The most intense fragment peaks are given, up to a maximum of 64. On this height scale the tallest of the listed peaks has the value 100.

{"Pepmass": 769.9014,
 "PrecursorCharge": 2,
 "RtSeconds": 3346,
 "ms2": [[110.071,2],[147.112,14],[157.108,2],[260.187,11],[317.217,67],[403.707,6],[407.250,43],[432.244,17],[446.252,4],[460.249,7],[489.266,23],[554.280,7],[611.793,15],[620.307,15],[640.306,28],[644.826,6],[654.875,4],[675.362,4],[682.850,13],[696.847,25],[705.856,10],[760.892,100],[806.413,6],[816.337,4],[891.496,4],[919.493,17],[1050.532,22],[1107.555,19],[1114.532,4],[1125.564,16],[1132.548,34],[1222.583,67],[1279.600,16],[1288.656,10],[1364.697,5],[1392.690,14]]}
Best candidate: RIHPGNMLMGN[+0.9840]GLK
Assignment confidence: 99%
Close rivals: -
Calculated mass: 1537.7857 Da; Error: +1.6 ppm; Backbone bonds with an ion: 9 of 13; Neutral mass: 1537.788 Da
Peak labels: 110.071 imm H, 147.112 y1, 317.217 y3, 403.707 b7^2, 407.250 b3, 432.244 y4, 460.249 b8^2, 489.266 y5, 554.280 b10^2, 611.793 b11^2, 620.307 y6, 640.306 b12^2, 675.362 b6, 696.847 b13^2, 760.892 prec-H2O^2, 806.413 b7, 891.496 a8, 919.493 b8, 1050.532 b9, 1107.555 b10, 1132.548 y11, 1222.583 b11, 1279.600 b12, 1364.697 a13, 1392.690 b13

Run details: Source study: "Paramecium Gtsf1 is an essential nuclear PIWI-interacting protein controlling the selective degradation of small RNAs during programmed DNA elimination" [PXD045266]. This one is from Paramecium triaurelia. The study asks how germline-specific scnRNAs are selected during programmed DNA elimination in Paramecium and identifies Gtsf1 as a Ptiwi09 partner. For the proteomics, 3xFLAG-Ptiwi09-expressing cells and non-transformed control cells near the onset of autogamy were used for anti-FLAG immunoprecipitation. Co-purified proteins were compared by label-free MS: four Ptiwi09 IP replicates against two control IP replicates. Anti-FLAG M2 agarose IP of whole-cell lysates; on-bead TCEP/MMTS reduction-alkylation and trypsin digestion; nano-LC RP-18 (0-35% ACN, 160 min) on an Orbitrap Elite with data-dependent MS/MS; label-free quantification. Sample conditions: strain: 51; material: whole cells; time: about 1.5 h before onset of autogamy; extract: anti-FLAG immunoprecipitation. Digest: trypsin. Spectra were acquired on LTQ Orbitrap Elite.